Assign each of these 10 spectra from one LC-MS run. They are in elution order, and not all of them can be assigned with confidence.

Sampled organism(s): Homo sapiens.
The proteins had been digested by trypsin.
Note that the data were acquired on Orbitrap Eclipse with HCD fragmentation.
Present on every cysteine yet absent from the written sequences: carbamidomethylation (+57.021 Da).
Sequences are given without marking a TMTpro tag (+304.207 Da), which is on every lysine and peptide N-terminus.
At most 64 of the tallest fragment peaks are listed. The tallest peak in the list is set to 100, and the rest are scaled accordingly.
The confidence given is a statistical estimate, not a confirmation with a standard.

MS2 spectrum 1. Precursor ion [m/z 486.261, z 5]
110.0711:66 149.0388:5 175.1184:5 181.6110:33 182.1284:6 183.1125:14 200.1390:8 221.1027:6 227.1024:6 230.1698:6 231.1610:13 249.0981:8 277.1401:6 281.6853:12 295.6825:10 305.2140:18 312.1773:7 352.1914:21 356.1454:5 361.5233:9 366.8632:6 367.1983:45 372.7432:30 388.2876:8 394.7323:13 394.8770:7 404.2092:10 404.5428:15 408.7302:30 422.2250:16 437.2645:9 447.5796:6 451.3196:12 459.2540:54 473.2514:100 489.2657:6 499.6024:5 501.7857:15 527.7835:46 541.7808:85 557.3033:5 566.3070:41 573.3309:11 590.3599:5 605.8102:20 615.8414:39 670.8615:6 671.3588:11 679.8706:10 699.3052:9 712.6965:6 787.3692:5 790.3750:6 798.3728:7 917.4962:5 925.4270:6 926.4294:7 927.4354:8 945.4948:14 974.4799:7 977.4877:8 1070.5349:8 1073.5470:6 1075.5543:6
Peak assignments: no assignments
Possible sequences: none found

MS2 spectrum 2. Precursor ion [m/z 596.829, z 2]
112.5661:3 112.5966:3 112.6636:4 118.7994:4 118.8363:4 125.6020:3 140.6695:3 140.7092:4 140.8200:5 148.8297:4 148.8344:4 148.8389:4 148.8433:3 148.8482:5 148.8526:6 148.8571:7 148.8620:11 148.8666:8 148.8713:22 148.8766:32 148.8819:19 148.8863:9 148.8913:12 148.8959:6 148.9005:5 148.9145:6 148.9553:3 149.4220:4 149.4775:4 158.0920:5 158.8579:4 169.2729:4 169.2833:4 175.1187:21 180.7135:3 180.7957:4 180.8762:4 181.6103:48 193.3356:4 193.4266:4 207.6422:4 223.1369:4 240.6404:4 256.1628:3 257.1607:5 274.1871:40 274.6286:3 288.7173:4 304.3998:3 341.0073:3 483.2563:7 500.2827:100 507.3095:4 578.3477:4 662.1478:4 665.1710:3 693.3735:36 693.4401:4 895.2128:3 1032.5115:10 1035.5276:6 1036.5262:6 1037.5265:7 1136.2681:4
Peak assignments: {"175.1187": "y1+ +R", "274.1871": "y2+ +V", "500.2827": "y4+ +PE", "507.3095": "b2+ +TT", "578.3477": "b3+ +A", "693.3735": "b4+ +D", "158.0920": "y1-NH3+", "257.1607": "y2-NH3+", "483.2563": "y4-NH3+"}
Possible sequences:
* TTADPEVR 65%

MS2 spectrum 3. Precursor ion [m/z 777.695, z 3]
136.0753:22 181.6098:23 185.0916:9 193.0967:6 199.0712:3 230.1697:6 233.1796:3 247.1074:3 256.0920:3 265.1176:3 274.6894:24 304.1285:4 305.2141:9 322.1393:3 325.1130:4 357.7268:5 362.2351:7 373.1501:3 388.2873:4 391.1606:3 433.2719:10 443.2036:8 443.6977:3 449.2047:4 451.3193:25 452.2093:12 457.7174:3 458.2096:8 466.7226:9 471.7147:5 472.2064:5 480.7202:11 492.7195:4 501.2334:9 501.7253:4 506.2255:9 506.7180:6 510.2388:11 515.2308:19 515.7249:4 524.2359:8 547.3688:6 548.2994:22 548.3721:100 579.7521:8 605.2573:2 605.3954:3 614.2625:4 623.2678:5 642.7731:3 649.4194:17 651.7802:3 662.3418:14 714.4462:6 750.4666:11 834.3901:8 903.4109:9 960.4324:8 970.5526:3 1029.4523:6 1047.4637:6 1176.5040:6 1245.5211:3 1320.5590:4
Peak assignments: no assignments
Possible sequences: unidentified

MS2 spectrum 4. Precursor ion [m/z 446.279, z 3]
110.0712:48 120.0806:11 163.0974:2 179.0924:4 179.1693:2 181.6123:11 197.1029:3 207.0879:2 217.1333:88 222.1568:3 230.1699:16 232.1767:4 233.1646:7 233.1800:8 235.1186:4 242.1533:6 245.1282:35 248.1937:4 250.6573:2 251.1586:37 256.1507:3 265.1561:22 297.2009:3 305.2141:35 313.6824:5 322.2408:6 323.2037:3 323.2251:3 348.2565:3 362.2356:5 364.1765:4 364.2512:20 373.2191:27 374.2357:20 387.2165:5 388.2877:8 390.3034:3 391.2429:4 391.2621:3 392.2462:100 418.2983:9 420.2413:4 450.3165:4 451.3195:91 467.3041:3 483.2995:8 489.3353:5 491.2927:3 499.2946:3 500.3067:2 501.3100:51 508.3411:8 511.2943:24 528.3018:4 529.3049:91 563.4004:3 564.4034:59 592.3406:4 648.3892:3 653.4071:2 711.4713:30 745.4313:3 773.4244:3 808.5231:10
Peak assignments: no assignments
Possible sequences: no reliable match

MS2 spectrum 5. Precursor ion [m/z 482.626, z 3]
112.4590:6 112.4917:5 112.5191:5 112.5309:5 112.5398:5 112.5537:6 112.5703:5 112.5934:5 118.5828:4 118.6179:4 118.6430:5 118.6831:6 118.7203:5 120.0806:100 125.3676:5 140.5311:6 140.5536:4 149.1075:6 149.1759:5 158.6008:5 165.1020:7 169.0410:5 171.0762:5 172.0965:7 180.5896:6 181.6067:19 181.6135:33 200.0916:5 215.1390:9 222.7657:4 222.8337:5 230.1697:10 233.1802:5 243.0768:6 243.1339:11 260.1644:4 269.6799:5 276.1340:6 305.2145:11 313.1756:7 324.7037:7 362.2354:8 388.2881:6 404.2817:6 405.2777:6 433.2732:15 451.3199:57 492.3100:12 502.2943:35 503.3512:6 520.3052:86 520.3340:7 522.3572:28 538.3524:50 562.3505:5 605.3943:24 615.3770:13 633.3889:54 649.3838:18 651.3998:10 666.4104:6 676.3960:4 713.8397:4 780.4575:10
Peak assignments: no assignments
Possible sequences: unassigned

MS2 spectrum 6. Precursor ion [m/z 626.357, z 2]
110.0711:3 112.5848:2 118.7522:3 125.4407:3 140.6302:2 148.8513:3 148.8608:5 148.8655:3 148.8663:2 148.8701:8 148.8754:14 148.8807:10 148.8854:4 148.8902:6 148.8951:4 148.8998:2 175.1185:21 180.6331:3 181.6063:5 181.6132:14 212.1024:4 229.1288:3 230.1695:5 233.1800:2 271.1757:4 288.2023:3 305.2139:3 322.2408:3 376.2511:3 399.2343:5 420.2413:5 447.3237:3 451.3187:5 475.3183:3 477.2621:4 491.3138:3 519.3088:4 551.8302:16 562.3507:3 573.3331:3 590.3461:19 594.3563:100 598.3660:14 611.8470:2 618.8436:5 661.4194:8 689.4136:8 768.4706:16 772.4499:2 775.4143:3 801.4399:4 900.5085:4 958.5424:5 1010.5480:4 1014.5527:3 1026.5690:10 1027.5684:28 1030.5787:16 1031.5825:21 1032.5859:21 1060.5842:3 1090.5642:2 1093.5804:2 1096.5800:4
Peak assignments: {"175.1185": "y1+ +R", "288.2023": "y2+ +L", "420.2413": "b1+ +D", "519.3088": "b2+ +V", "590.3461": "b3+ +A", "689.4136": "b4+ +V", "271.1757": "y2-NH3+", "399.2343": "y3-NH3+", "598.3660": "y5-CH4SO+", "768.4706": "y7-CH4SO+", "772.4499": "b5-CH4SO+", "900.5085": "b6-CH4SO+", "491.3138": "a2+", "562.3507": "a3+", "661.4194": "a4+", "594.3563": "parent-CH4SO++", "305.2139": "cleaved tag"}
Possible sequences:
* DVAVM(+15.99)QLR 80%

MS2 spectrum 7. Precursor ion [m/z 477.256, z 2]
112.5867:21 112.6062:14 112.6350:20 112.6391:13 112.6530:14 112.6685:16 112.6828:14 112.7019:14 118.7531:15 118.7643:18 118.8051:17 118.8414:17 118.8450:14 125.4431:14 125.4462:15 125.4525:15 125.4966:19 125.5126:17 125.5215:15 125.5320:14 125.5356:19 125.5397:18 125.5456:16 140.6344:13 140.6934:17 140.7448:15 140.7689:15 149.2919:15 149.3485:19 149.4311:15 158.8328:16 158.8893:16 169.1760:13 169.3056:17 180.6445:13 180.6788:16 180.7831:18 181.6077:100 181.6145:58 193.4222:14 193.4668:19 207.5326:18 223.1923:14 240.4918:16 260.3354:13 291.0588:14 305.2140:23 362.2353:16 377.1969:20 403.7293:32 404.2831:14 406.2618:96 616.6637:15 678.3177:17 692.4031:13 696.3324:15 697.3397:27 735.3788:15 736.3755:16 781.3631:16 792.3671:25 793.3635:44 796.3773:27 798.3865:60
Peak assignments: no assignments
Possible sequences: unknown

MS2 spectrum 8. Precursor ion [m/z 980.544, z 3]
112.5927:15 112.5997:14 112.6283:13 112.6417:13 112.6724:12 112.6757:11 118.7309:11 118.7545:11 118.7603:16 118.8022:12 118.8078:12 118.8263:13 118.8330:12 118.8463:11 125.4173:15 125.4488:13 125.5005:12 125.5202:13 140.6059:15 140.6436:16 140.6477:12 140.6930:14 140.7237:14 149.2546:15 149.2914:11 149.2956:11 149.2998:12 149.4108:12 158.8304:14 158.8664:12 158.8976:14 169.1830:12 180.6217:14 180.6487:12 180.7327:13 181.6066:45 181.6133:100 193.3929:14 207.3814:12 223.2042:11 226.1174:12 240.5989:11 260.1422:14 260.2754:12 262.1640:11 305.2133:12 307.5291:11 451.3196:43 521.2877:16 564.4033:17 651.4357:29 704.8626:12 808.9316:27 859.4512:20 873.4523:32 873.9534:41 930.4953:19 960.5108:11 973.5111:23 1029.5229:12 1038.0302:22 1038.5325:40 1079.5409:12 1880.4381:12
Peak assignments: {"451.3196": "y1+ +K", "564.4033": "y2+ +I", "651.4357": "y3+ +S", "521.2877": "b2+ +SE", "808.9316": "b12++", "873.4523": "b13++ +E", "973.5111": "b15++ +IS", "1038.0302": "b16++ +E", "1029.5229": "b7-H2O+", "305.2133": "cleaved tag", "873.9534": "b13++ 13C", "1038.5325": "b16++ 13C"}
Possible sequences:
* SESGERPQITINEISEITSIK 90%
Mods: only the fixed ones; Intensity explained: 28%; Stretches of unproven order: S1-E2, S3-N12, I14-S15, I17-T18

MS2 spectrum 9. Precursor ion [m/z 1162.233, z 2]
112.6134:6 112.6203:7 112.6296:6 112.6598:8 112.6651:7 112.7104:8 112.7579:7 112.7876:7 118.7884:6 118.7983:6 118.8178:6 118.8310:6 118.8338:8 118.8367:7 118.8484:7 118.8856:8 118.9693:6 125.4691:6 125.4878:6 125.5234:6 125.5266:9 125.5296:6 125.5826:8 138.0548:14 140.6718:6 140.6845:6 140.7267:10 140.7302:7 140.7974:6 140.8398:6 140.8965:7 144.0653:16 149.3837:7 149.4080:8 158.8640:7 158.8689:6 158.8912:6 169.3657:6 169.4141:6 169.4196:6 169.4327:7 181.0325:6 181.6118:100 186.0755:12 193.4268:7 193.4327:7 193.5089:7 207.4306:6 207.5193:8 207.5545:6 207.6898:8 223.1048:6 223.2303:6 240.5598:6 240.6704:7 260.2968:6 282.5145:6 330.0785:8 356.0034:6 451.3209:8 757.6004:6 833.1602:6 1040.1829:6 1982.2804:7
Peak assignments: no assignments
Possible sequences: none found

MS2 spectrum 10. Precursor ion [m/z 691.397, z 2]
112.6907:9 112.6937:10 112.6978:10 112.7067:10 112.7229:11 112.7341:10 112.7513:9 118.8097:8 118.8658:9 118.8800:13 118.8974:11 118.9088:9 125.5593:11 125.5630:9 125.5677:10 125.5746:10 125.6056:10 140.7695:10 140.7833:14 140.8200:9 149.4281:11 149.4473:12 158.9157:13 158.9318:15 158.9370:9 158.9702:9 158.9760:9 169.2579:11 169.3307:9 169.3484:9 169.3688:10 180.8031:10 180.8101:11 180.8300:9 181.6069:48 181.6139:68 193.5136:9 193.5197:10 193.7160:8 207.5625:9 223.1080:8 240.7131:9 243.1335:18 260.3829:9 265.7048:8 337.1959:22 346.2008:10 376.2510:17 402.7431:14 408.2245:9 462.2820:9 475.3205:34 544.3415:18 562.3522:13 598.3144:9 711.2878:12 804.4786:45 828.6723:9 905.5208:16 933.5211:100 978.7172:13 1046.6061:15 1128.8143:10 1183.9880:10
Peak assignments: no assignments
Possible sequences: no reliable match